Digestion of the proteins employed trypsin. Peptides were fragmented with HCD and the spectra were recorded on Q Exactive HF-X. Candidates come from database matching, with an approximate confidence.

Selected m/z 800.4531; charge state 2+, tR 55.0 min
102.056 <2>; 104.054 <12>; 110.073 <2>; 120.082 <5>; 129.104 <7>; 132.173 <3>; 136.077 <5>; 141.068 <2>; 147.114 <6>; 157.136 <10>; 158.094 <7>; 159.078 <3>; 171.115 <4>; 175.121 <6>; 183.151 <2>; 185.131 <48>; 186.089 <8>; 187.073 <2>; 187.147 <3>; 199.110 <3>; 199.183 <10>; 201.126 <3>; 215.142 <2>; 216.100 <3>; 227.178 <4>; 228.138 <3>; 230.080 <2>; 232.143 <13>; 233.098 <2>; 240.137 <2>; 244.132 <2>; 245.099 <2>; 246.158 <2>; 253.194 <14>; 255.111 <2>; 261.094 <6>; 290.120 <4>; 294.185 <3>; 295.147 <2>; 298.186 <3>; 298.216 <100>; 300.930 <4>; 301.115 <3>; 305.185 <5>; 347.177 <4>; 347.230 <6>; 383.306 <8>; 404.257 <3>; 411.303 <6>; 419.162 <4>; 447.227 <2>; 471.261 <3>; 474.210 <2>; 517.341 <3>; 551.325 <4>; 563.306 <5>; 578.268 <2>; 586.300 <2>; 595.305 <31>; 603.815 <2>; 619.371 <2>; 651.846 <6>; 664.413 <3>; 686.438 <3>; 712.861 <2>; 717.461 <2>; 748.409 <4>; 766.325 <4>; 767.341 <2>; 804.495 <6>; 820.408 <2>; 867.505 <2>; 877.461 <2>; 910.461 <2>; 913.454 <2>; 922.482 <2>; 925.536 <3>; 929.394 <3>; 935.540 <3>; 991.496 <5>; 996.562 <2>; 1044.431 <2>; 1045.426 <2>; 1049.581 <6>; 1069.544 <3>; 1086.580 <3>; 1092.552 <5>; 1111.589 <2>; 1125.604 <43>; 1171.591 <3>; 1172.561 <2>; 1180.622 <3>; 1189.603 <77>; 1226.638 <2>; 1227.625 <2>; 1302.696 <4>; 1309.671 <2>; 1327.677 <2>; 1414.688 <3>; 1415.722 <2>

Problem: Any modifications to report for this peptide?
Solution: Modified: yes (oxidation on M11).

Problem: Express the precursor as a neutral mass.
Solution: The calculation (m/z − 1.00728) × 2 returns 1598.892 Da.

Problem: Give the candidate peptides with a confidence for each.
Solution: ALLIPTNEELM[Oxidation]IAR
Assignment confidence: 0.99

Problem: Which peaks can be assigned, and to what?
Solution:
102.06	imm(E)
104.05	imm(M)
157.14	a2
158.09	y1-NH3
171.12	int. PT-CO
175.12	y1
185.13	b2
199.11	int. PT
199.18	int. LL-CO
216.10	int. TN
227.18	int. LL
246.16	y2
298.22	b3
383.31	a4
411.30	b4
563.31	y10-CH4SO(2+)
586.30	y10-H2O(2+)
595.31	y10(2+)
619.37	y5
651.85	y11(2+)
748.41	y6
877.46	y7
991.50	y8
1092.55	y9
1125.60	y10-CH4SO
1171.59	y10-H2O
1172.56	y10-NH3
1189.60	y10
1302.70	y11
Apparently also in the isolation window: NASTDDANFLFVGTK, charge 2, m/z 800.39; its peaks: y1 147.11, b2 186.09, y3 305.19, y4 404.26, y5 551.33, y6 664.41, y9 996.56, y10 1111.59, y12 1327.68